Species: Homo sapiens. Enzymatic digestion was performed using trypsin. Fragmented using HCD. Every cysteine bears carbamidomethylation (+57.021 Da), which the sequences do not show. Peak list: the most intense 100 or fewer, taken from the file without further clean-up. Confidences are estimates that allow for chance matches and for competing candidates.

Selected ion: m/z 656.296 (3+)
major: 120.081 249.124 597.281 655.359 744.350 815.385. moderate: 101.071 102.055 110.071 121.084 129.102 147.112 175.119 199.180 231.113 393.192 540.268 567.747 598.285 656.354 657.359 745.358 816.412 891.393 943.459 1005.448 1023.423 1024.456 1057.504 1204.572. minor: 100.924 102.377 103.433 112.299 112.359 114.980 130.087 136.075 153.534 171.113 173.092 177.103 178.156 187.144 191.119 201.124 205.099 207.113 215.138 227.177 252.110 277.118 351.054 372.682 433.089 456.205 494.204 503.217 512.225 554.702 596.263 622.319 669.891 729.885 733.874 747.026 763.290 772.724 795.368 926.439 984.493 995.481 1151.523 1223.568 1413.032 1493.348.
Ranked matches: {"EFSFHNFNQAFGFMSR picked at isotope +1": "fairly high, 90%"}
Modifications: none | Theoretical neutral mass: 1964.8628 Da | Matched intensity: 62% | Bond coverage: 10 of 15 | Protein match: Pterin-4-alpha-carbinolamine dehydratase 2 (PCBD2, Q9H0N5) | Residues: 64-79 | Taxon: Homo sapiens | Residues the ladder does not order: E1-F2, S3-N6, M14-S15
Peak annotations: 101.071 -> immonium Q, 102.055 -> a1, 110.071 -> immonium H, 120.081 -> immonium F, 121.084 -> immonium F M+1, 175.119 -> y1, 177.103 -> internal-FG-CO, 205.099 -> internal-FG, 249.124 -> a2, 252.110 -> internal-HN, 277.118 -> b2, 372.682 -> y6++, 393.192 -> y3, 503.217 -> b8-H2O++, 512.225 -> b8++, 540.268 -> y4, 567.747 -> b9-NH3++, 597.281 -> y5, 598.285 -> y5 M+1, 744.350 -> y6, 745.358 -> y6 M+1, 815.385 -> y7, 891.393 -> b7-H2O, 926.439 -> y8-NH3, 943.459 -> y8, 1023.423 -> b8, 1057.504 -> y9, 1204.572 -> y10